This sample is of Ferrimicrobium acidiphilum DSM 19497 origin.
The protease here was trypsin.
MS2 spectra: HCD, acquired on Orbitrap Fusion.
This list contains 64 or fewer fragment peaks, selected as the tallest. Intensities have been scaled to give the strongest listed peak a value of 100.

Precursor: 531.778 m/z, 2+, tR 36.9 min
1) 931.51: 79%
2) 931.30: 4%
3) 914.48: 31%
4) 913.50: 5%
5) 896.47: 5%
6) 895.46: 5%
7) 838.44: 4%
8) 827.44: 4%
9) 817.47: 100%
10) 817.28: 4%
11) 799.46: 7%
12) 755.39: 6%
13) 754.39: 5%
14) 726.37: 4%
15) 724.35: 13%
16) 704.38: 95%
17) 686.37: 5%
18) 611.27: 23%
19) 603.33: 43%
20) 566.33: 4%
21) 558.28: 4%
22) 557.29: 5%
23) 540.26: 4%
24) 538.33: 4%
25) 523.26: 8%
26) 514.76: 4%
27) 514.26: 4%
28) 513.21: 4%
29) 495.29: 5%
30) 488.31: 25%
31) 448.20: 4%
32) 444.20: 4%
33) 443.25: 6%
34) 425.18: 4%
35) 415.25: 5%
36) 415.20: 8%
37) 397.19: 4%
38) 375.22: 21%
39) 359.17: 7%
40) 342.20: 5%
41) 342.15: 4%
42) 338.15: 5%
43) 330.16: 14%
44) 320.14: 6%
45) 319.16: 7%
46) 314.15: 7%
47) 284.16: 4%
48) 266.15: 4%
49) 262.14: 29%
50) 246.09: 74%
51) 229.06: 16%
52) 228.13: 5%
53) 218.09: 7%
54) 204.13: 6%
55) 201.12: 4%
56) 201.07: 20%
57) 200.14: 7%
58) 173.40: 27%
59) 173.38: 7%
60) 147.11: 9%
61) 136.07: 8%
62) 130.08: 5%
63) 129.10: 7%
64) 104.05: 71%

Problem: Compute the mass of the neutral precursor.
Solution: (m/z − 1.00728) × 2 = 1061.541 Da.

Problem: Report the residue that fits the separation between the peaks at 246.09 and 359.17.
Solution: Delta = 113.08; match: leucine or isoleucine (L/I) (residue mass 113.08).

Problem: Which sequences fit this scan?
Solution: {"MNLTDLLDK": 0.99}

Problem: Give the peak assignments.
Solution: 817.47 [y7], 704.38 [y6], 931.51 [y8], 246.09 [b2], 104.05 [M immonium], 603.33 [y5], 914.48 [y8-NH3], 262.14 [y2], 488.31 [y4], 375.22 [y3], 229.06 [b2-NH3], 330.16 [int. LTD], 147.11 [y1], 523.26 [precursor-NH3++], 799.46 [y7-H2O], 218.09 [a2], 359.17 [b3], 200.14 [int. NL-CO], 129.10 [y1-H2O], 443.25 [int. LTDL], 342.20 [int. DLL], 686.37 [y6-H2O], 913.50 [y8-H2O], 130.08 [y1-NH3], 228.13 [int. NL], 342.15 [b3-NH3], 444.20 [int. NLTD]
Likely interfering peptide: APVGGIAMGLIYEDGK (3+), giving 204.13 [y2], 319.16 [y3], 448.20 [y4], 495.29 [b6], 611.27 [y5], 724.35 [y6], 754.39 [b9]